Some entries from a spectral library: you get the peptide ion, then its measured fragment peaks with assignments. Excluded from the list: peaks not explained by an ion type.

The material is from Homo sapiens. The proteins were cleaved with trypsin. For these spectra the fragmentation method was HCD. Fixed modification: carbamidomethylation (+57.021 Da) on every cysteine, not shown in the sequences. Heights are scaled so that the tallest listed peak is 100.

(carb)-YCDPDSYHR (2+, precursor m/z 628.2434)
1. {175.119, 10} <y1>
2. {179.081, 22} <a1>
3. {207.076, 9} <b1>
4. {213.086, 2} <int. DP>
5. {223.107, 3} <int. SY-CO>
6. {233.092, 2} <int. SY-H2O>
7. {248.070, 2} <int. CD-CO>
8. {251.104, 2} <int. SY>
9. {276.065, 12} <int. CD>
10. {312.177, 5} <y2>
11. {367.106, 5} <b2>
12. {387.679, 20} <y6++>
13. {445.193, 3} <y7++>
14. {475.241, 5} <y3>
15. {516.696, 3} <y8-NH3++>
16. {525.208, 7} <y8++>
17. {562.273, 28} <y4>
18. {619.726, 2} <prec-NH3++>
19. {677.302, 14} <y5>
20. {756.342, 2} <y6-H2O>
21. {757.330, 5} <y6-NH3>
22. {774.352, 100} <y6>
23. {872.360, 2} <y7-NH3>
24. {889.379, 31} <y7>
25. {1032.381, 2} <y8-NH3>
26. {1049.410, 20} <y8>
ID confidence: very strong, 99%